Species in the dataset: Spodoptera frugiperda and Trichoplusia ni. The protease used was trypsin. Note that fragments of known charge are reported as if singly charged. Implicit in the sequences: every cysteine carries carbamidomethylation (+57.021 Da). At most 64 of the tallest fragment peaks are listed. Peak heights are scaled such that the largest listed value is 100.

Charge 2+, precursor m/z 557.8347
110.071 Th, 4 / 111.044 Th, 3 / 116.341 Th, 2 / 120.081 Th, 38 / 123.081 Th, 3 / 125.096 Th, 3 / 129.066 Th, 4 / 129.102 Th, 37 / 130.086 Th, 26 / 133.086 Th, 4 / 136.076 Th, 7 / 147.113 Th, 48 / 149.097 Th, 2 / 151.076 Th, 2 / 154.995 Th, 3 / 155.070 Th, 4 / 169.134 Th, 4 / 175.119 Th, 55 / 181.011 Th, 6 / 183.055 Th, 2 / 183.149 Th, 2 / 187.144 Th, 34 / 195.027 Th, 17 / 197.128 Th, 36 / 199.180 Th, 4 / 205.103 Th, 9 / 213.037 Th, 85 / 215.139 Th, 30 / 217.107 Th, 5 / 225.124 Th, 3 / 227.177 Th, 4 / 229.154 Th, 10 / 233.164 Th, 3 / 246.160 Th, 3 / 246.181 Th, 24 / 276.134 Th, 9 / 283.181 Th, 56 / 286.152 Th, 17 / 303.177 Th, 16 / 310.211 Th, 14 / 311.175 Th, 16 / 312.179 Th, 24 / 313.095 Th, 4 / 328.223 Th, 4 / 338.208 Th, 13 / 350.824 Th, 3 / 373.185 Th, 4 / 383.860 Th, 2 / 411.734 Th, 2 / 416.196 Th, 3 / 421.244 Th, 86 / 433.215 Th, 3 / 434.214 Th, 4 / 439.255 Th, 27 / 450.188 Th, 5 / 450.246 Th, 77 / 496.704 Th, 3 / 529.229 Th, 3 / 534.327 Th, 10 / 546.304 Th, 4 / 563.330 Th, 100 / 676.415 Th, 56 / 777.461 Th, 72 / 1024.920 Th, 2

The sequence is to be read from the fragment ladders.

The neutral mass is 1113.655 Da for the 2+ precursor at m/z 557.8347.

y ions read from the C-terminal end; the starting point is water plus a proton (19.018):
y1 175.119: +156.101 = R
y2 303.177: +128.058 = Q
y3 450.246: +147.069 = F
y4 563.330: +113.084 = L/I
y5 676.415: +113.085 = L/I
y6 777.461: +101.046 = T
Step from the final y ion to the whole peptide (MH+): 337.20 = an open gap

From the N-terminus, the b series, with one proton (1.007) as its origin:
b ion 225.124: +224.117 = an open gap
b ion 338.208: +113.084 = L/I
b ion 439.255: +101.047 = T

What the steps support is [gap 224.117]LTLLFQR; they leave the rest open. I and L are not distinguished.

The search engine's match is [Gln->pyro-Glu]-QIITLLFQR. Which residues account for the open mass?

- [Gln->pyro-Glu]-QI: calculated 224.116, observed 224.117
Peptide mass: 1113.655 Da (calculated).

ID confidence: high
Matched peaks: y(1) 175.119, y(2) 303.177, y(3) 450.246, y(4) 563.330, y(5) 676.415, y(6) 777.461, b(2) 225.124, b(3) 338.208, b(4) 439.255, y(2)-NH3 286.152, y(3)-NH3 433.215, y(4)-NH3 546.304, b(4)-H2O 421.244, b(5)-H2O 534.327, a(2) 197.128, a(3) 310.211, internal IT-CO 187.144, internal II-CO 199.180, internal IT 215.139, internal II 227.177, internal FQ 276.134, internal IIT 328.223, F immonium 120.081